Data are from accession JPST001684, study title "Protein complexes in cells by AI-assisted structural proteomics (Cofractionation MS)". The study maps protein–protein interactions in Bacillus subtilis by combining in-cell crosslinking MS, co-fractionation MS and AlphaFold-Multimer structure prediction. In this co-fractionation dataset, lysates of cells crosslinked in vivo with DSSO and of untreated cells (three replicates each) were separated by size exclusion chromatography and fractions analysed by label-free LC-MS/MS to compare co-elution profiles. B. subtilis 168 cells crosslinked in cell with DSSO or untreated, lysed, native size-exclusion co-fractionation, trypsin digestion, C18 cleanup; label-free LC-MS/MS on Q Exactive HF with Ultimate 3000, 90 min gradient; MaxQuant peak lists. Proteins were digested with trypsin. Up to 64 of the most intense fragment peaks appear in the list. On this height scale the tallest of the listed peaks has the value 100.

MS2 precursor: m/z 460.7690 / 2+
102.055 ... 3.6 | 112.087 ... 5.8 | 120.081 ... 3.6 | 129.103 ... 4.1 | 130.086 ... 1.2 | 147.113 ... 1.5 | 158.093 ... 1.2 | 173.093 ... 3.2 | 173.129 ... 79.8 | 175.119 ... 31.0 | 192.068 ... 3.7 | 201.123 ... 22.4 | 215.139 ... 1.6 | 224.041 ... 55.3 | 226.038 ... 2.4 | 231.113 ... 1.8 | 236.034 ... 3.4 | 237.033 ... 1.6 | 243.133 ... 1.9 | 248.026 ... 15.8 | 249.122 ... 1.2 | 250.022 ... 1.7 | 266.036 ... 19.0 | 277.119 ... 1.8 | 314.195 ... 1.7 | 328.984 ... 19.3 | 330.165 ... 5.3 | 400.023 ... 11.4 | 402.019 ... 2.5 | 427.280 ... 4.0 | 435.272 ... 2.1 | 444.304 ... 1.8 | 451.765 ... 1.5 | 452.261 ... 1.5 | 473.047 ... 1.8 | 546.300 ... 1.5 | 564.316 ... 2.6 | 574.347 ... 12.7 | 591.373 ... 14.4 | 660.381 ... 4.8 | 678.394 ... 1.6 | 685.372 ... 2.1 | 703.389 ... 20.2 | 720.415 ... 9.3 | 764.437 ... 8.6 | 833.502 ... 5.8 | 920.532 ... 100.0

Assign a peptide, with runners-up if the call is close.
SLEFLRR
Match confidence: confident

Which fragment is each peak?
- imm(E), 102.06
- imm(R-NH3), 112.09
- imm(F), 120.08
- y1-NH3, 158.09
- a2, 173.13
- y1, 175.12
- b2, 201.12
- int(LE-CO), 215.14
- int(LE), 243.13
- int(EF-CO), 249.12
- int(EF), 277.12
- y2-NH3, 314.20
- b3, 330.17
- y3-NH3, 427.28
- y3, 444.30
- p-H2O++, 451.77
- p-NH3++, 452.26
- int(EFLR), 546.30
- y4-NH3, 574.35
- y4, 591.37
- y5-NH3, 703.39
- y5, 720.42
- y6, 833.50
- p, 920.53

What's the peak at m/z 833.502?
m/z 833.502, ion y6, the last 6 residues (LEFLRR), charge 1+.

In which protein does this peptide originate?
Lipoyl synthase (lipA, O32129), residues 186 to 192.

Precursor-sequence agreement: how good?
The calculated m/z comes out at 460.7693, for an error of -0.5 ppm.